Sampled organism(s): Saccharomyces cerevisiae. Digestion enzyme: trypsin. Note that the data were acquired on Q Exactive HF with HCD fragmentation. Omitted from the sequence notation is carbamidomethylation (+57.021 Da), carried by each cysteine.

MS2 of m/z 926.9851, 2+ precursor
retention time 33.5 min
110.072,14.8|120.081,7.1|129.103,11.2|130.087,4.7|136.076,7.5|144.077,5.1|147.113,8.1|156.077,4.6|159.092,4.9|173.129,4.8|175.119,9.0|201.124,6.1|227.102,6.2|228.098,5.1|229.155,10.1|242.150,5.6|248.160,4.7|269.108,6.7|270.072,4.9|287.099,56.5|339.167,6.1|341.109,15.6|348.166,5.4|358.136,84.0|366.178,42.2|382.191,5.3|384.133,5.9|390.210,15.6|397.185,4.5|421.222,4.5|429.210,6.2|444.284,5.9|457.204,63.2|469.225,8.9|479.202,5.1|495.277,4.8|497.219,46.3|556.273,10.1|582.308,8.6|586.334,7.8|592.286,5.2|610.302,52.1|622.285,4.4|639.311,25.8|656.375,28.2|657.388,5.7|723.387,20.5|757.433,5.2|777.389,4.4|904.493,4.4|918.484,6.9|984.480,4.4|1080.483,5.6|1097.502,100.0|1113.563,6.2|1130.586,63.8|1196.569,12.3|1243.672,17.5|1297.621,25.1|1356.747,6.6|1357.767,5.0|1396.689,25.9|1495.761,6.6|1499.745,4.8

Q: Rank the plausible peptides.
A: IDHMIIPEFTPNANLK
Posterior probability: 99%

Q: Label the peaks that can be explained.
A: [(110.07, "H immonium"), (120.08, "F immonium"), (129.10, "y1-H2O"), (130.09, "y1-NH3"), (147.11, "y1"), (201.12, "a2"), (348.17, "b3-H2O"), (366.18, "b3"), (382.19, "HMI internal"), (384.13, "DHM internal"), (397.19, "PNAN internal"), (469.23, "a4"), (495.28, "HMII internal"), (497.22, "b4"), (582.31, "a5"), (592.29, "b5-H2O"), (610.30, "b5"), (656.38, "y6"), (723.39, "b6"), (904.49, "y8"), (1113.56, "y10-NH3"), (1130.59, "y10"), (1243.67, "y11"), (1356.75, "y12")]

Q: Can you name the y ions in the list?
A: y1, y6, y8, y10, y11 and y12.

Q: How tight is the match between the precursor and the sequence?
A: With a calculated m/z of 926.9849, the error comes to +0.2 ppm.

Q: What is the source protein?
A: Ubiquitin-activating enzyme E1 1 (UBA1, P22515), residues 762 to 777.

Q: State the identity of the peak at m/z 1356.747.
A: m/z 1356.747, ion y12, the last 12 residues (IIPEFTPNANLK), charge 1+.